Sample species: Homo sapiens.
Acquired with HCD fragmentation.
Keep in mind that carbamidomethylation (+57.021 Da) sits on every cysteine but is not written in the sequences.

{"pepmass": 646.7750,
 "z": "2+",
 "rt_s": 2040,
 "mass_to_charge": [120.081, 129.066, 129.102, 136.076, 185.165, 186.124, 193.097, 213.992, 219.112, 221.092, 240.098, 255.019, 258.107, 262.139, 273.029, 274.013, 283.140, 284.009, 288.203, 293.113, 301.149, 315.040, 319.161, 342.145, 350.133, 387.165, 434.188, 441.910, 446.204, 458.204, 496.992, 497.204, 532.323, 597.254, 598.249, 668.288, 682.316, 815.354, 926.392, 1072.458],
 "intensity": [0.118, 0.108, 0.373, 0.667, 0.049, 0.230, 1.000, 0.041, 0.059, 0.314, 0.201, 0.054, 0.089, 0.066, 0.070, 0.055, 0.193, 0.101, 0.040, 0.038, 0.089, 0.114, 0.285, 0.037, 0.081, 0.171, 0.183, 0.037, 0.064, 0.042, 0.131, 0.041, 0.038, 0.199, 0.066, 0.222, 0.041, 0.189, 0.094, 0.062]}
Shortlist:
1. GYEQFAYDGKD (99%)
Calculated mass: 1291.5357 Da | Error: -0.2 ppm | Backbone bonds with an ion: 8 of 10 | Species: Homo sapiens
Interpreted peaks:
y2	262.139
y3	319.161
y4	434.188
y5	597.254
y6	668.288
y7	815.354
y9	1072.458
b2	221.092
b3	350.133
y3-H2O	301.149
y8-NH3	926.392
a2	193.097
internal-GK	186.124
internal-FA	219.112
internal-EQ-H2O	240.098
internal-EQ	258.107
internal-YE	293.113
internal-FAYD	497.204
imm F	120.081
imm Y	136.076